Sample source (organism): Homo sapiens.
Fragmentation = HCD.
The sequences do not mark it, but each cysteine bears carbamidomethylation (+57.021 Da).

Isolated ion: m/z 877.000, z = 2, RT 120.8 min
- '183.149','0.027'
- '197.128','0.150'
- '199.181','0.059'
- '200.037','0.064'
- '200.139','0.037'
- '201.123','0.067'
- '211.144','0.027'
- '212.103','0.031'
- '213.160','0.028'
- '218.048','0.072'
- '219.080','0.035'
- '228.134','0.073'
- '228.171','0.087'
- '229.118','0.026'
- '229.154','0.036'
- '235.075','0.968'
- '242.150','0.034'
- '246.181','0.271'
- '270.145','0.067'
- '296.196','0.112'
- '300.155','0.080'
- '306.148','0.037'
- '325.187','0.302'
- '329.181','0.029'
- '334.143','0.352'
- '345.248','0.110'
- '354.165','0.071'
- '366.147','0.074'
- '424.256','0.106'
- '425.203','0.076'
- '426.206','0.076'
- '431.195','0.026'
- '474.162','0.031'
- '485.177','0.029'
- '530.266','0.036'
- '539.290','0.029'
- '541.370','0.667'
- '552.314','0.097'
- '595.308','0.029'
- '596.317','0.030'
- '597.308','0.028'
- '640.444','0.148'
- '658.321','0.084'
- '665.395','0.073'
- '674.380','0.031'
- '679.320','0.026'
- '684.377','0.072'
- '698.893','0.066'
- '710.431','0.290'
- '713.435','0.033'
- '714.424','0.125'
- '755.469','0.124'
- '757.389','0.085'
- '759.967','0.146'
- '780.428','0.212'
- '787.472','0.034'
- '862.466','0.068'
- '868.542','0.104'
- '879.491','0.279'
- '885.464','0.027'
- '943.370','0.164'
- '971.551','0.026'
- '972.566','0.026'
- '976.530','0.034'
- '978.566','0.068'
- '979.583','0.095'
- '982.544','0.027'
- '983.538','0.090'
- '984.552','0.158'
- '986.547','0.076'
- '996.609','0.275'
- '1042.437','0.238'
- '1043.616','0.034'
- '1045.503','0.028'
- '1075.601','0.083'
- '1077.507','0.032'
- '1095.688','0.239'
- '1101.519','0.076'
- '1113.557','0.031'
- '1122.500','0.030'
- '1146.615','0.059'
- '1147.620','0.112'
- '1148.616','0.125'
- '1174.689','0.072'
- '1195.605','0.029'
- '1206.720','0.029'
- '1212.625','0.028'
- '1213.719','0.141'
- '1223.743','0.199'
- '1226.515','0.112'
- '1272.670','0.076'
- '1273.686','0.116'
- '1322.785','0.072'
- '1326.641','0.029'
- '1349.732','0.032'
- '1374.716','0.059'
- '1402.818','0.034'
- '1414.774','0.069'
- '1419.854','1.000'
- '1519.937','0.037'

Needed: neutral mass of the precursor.
It is 1751.985 Da, since (m/z − 1.00728) × 2 gives that value.

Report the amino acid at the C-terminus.
V = valine.

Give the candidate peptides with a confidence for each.
1. SM(+15.99)VPVQVQLDVPVVKV | 99%

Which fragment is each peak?
mz,ion
1419.854,y_13
235.075,b_2
541.370,y_5
334.143,b_3
325.187,PVQ internal
710.431,y_13++
996.609,y_9
246.181,y_2
1095.688,y_10
1223.743,y_11
197.128,VP internal
640.444,y_6
759.967,y_14++
755.469,y_7
296.196,VPV internal
345.248,y_3
424.256,VPVQ internal
868.542,y_8
552.314,PVQVQ internal
979.583,y_9-NH3
228.171,y_2-H2O
757.389,b_7
658.321,b_6
665.395,PVQVQL internal
228.134,VQ internal
1322.785,y_12
201.123,LD-CO internal
270.145,b_3-CH4SO
306.148,a_3
200.139,VQ-CO internal
229.154,y_2-NH3
530.266,b_5
242.150,QL internal
1402.818,y_13-NH3
1113.557,b_10
1195.605,b_11-NH3
1206.720,y_11-NH3
1212.625,b_11
885.464,b_8
431.195,b_4
229.118,LD internal

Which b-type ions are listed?
b2, b3, b4, b5, b6, b7, b8, b10 and b11.

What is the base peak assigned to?
For m/z 1419.854, the assignment is y_13: the last 13 residues (PVQVQLDVPVVKV), charge 1+.